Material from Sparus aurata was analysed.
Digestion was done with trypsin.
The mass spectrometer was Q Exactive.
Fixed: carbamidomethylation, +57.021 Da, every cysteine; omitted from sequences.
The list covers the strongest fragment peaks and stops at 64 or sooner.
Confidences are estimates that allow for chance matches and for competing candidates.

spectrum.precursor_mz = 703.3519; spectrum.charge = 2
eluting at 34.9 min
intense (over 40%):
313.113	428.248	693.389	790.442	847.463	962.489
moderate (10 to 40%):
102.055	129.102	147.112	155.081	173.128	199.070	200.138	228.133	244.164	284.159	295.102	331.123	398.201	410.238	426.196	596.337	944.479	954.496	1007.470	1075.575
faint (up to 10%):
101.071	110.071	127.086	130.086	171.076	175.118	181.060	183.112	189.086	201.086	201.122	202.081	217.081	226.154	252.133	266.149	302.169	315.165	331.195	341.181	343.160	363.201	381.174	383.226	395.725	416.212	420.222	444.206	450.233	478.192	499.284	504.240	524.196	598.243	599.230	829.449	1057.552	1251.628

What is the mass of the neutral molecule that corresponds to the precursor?
1404.689 Da [(m/z − 1.00728) × 2].

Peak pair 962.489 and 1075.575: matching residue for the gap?
gap=113.086; residue=leucine or isoleucine (L/I); residue mass=113.084

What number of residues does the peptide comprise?
14 residues.

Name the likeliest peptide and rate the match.
ESNLDGPPPAPSPK [0.99]

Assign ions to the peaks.
y1 +K: 147.112
y2 +P: 244.164
y3 +S: 331.195
y4 +P: 428.248
y5 +A: 499.284
y6 +P: 596.337
y7 +P: 693.389
y8 +P: 790.442
y8^2+: 395.725
y9 +G: 847.463
y10 +D: 962.489
y11 +L: 1075.575
b2 +ES: 217.081
b3 +N: 331.123
b4 +L: 444.206
y1-H2O: 129.102
y1-NH3: 130.086
y2-H2O: 226.154
y4-H2O: 410.238
y9-H2O: 829.449
y10-H2O: 944.479
y11-H2O: 1057.552
b2-H2O: 199.070
b3-H2O: 313.113
b4-H2O: 426.196
b6-H2O: 598.243
b6-NH3: 599.230
a1: 102.055
a2: 189.086
a4: 416.212
GP-CO internal: 127.086
GP internal: 155.081
NL-CO internal: 200.138
SN internal: 202.081
NL internal: 228.133
GPP internal: 252.133
PPA internal: 266.149
SNL internal: 315.165
NLD internal: 343.160
PPPA internal: 363.201
PPAPS internal: 450.233

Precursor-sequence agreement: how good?
Since the calculated m/z is 703.3515, the error works out to +0.5 ppm.

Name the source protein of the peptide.
Protein phosphatase 1, regulatory subunit 13 like (ppp1r13l, A0A671XLK4), residues 288 to 301.

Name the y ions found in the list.
y1, y2, y3, y4, y5, y6, y7, y8, y9, y10 and y11.